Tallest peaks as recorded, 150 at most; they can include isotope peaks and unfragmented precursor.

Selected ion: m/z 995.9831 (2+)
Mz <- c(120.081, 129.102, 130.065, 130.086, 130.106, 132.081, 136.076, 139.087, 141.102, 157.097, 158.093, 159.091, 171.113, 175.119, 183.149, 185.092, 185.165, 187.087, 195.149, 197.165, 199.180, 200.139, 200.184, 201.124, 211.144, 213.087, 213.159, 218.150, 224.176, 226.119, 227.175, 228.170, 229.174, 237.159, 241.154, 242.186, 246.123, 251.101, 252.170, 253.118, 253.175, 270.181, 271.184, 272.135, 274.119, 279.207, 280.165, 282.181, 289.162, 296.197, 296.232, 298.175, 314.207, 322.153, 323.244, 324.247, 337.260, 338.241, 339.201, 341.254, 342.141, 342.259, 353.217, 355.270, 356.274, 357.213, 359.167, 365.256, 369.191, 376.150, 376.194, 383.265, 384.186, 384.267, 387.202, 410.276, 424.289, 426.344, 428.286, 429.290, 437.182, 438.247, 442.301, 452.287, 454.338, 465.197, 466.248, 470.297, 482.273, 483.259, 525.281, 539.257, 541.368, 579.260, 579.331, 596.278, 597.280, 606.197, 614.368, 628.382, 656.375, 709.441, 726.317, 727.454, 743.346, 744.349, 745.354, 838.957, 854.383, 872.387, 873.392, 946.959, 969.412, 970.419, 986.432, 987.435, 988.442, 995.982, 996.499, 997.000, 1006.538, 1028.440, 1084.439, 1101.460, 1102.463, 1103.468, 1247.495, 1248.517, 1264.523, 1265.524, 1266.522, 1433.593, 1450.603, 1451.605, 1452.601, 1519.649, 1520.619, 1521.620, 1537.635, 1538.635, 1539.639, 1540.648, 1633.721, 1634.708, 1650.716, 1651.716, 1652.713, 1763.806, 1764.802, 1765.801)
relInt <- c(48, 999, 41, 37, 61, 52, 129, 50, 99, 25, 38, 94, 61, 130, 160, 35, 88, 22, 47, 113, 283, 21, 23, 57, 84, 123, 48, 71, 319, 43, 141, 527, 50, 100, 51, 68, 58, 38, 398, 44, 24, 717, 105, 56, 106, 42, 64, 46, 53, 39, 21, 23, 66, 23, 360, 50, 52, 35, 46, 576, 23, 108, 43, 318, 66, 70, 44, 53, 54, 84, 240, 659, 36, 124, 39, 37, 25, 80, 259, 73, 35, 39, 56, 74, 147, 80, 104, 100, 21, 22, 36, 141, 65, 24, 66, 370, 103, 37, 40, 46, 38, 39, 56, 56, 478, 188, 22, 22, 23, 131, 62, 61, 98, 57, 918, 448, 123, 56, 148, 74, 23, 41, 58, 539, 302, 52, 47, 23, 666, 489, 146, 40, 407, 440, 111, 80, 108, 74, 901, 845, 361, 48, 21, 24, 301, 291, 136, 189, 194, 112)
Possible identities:
#1 VKLISWYDNEFGYSNR (prob. 0.99)
Mods: none
Formula: C92H131N23O27
Theoretical neutral mass: 1989.9585 Da
Precursor error: -3.4 ppm
Backbone bonds with an ion: 14 of 15
Order taken from the database: V1-K2
Marked peaks:
  175.119 y1
  289.162 y2
  376.194 y3
  539.257 y4
  596.278 y5
  743.346 y6
  872.387 y7
  986.432 y8
  1101.460 y9
  1264.523 y10
  1450.603 y11
  1537.635 y12
  1650.716 y13
  1763.806 y14
  228.170 b2
  341.254 b3
  454.338 b4
  541.368 b5
  727.454 b6
  158.093 y1-17
  272.135 y2-17
  359.167 y3-17
  726.317 y6-17
  854.383 y7-18
  969.412 y8-17
  1084.439 y9-17
  1247.495 y10-17
  1520.619 y12-17
  211.144 b2-17
  323.244 b3-18
  709.441 b6-18
  426.344 a4
  995.982 precursor(2+)
  199.180 int LI-28
  201.124 int IS
  227.175 int LI
  242.186 int KL
  246.123 int SW-28
  251.101 int YS
  274.119 int SW
  296.197 int LIS-18
  314.207 int LIS
  355.270 int KLI
  369.191 int ISW-18
  387.202 int ISW
  437.182 int SWY
  442.301 int KLIS
  120.081 Imm-F
  136.076 Imm-Y
  159.091 Imm-W
  200.184 int LI-28 M+1
  229.174 b2 M+1
  324.247 b3-18 M+1
  342.259 b3 M+1
  356.274 int KLI M+1
  597.280 y5 M+1
  744.349 y6 M+1
  745.354 y6 M+2
  873.392 y7 M+1
  970.419 y8-17 M+1
  987.435 y8 M+1
  988.442 y8 M+2
  1102.463 y9 M+1
  1103.468 y9 M+2
  1265.524 y10 M+1
  1266.522 y10 M+2
  1451.605 y11 M+1
  1452.601 y11 M+2
  1521.620 y12-17 M+1
  1538.635 y12 M+1
  1539.639 y12 M+2
  1540.648 y12 M+3
  1651.716 y13 M+1
  1652.713 y13 M+2
  1764.802 y14 M+1
  1765.801 y14 M+2

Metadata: Organism of origin: Homo sapiens. The fragments were produced by HCD.